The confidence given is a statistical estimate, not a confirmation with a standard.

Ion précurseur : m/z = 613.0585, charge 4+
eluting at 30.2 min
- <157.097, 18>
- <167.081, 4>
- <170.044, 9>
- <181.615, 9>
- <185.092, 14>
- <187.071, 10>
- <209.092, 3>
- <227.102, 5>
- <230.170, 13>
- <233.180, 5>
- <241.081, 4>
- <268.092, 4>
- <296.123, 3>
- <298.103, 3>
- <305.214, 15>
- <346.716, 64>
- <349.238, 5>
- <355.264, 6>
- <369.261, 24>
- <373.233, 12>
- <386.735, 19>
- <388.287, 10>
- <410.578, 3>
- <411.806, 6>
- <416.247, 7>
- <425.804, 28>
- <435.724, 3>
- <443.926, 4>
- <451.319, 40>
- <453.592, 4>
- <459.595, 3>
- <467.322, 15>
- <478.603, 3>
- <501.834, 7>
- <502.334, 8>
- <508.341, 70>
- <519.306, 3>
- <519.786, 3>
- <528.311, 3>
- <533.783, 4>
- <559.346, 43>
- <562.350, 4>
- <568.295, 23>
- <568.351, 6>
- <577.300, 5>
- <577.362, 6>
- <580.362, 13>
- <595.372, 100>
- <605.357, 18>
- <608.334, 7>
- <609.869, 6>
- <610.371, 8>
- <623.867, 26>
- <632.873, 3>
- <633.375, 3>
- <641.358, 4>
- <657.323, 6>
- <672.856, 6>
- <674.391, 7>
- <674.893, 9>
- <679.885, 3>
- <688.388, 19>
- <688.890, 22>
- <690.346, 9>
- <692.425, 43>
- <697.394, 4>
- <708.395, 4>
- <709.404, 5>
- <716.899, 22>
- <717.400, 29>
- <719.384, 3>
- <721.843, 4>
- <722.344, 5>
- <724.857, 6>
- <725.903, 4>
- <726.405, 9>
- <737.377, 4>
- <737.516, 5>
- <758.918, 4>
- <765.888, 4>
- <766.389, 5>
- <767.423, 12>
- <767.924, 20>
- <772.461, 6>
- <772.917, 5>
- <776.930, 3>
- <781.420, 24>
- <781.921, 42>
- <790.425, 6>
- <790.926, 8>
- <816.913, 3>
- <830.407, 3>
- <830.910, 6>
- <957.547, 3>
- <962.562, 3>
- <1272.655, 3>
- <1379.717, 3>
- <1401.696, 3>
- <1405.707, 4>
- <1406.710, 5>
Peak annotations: 305.214: cleaved tag; 346.716: y4++; 369.261: b1++; 425.804: b2++; 451.319: y1; 467.322: b3-H3PO4++; 508.341: y2; 577.362: y3-H2O; 595.372: y3; 608.334: b5-H3PO4++; 657.323: b5++; 672.856: b6-H3PO4++; 692.425: y4; 721.843: b6++; 722.344: b6++ iso1; 737.377: b7-H3PO4++; 737.516: b1; 765.888: b8-H3PO4++; 766.389: b8-H3PO4++ iso1; 830.407: b9-H3PO4++
Best match: (+304.21)-K(+304.21)LT(+79.97)S(+79.97)DEEGEPSGK(+304.21)
ID confidence: 99%
Formula: C80[13C]21H170N18[15N]6O40P2
Calculated mass: 2448.2008 Da
Explained intensity: 39%
Backbone bonds with an ion: 8 of 12
From protein: RNA polymerase-associated protein LEO1 (LEO1, Q8WVC0)
Protein positions: 627-639

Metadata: This one is from Homo sapiens. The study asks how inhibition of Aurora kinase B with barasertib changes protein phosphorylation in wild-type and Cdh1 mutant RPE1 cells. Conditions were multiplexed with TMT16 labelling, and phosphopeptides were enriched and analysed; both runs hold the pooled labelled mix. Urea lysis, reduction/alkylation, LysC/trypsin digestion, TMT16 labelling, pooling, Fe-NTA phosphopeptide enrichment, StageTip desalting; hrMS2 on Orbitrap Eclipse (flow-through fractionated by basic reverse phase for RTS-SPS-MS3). Sample details: strain: RPE1; material: cells; tmt mix: wild type and Cdh1 mutant, barasertib and untreated. Peptides were produced with trypsin as the protease. Instrument: Orbitrap Eclipse, HCD.